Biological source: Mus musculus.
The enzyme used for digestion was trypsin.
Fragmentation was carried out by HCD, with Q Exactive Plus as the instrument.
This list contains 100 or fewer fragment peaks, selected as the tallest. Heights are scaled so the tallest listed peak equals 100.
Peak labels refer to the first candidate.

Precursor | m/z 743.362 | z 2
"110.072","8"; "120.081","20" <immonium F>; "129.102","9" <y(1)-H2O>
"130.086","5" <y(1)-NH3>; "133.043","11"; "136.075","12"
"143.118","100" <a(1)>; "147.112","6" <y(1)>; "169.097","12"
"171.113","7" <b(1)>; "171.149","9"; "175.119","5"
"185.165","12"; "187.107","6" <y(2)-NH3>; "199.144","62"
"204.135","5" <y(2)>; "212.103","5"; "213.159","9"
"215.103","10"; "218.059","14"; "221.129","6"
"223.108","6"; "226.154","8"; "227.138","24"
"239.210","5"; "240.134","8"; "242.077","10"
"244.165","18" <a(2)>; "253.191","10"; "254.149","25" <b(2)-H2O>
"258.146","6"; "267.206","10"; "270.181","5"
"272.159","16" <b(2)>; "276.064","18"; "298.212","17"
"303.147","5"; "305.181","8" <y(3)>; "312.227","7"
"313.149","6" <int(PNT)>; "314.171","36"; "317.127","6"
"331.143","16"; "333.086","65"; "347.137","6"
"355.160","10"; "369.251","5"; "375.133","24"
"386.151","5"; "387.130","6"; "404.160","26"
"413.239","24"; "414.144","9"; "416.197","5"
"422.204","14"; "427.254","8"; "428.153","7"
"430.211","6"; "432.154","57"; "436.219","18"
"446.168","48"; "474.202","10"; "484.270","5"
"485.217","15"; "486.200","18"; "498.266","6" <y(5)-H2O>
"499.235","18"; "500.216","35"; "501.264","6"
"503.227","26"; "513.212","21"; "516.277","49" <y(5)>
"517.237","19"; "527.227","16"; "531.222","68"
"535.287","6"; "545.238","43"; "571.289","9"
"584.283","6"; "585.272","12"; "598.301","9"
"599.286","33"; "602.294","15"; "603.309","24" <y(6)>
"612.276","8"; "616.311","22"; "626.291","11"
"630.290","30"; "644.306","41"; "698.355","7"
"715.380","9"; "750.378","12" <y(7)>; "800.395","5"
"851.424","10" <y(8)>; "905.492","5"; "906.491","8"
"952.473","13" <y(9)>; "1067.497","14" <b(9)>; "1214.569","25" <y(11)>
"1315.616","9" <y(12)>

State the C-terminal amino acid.
K, lysine.

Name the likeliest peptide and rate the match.
[Carbamidomethyl]-LTFDTTFSPNTGK (good)

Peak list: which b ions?
b1, b2 and b9.

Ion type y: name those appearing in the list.
y1, y2, y3, y5, y6, y7, y8, y9, y11 and y12.

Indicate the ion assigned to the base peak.
The peak at m/z 143.118 is a(1): the first residue (L), charge 1+, minus CO.

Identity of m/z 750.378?
m/z: 750.378 | Ion: y(7) | Description: the last 7 residues (FSPNTGK), charge 1+